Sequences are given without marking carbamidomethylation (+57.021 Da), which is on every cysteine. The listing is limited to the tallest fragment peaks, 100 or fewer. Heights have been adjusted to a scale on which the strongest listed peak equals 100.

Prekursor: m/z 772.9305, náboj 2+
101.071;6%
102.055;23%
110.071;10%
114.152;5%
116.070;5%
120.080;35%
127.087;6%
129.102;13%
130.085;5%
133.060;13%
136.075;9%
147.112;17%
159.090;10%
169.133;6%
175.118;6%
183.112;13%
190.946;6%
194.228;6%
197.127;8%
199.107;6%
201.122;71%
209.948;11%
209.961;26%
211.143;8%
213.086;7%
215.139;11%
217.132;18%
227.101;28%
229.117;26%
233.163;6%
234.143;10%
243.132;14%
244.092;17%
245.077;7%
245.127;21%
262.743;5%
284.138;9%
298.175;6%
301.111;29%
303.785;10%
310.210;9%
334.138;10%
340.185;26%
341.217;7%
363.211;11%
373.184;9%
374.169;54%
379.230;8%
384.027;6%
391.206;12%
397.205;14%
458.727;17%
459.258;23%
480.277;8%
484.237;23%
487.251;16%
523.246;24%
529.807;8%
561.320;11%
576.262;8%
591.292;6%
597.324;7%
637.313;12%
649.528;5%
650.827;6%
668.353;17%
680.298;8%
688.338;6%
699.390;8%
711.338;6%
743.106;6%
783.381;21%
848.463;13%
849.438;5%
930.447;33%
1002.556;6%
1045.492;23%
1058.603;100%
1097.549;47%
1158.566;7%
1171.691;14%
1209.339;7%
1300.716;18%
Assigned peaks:
102.055,imm E
120.080,imm F
129.102,y1-H2O+
130.085,y1-NH3+
147.112,y1+
217.132,a2+
245.127,b2+
298.175,internal-PLS
340.185,internal-PEL
374.169,b3+
459.258,a4+
487.251,b4+
529.807,y10++
561.320,y5+
699.390,y13++
848.463,y8+
1058.603,y10+
1171.691,y11+
1300.716,y12+
Putative peptide: FPELPLSTVLTAEK
Certainty: firm
PTMs: none
Molecular formula: C72H117N15O22
Calculated monoisotopic mass: 1543.8498 Da
Precursor mass error: -2.1 ppm
Explained intensity: 35%
Cleavages seen: 7 of 13
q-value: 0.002
Precursor neutral mass: 1543.846 Da
Order taken from the database: P5-L6, S7-V9, L10-E13

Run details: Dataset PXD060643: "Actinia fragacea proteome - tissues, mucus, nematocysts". Species sampled: Actinia fragacea. Sample details: extract: SDT buffer protein extract, trypsin digest. The proteins had been digested by trypsin. Mass spectrometer Q Exactive HF, fragmentation HCD.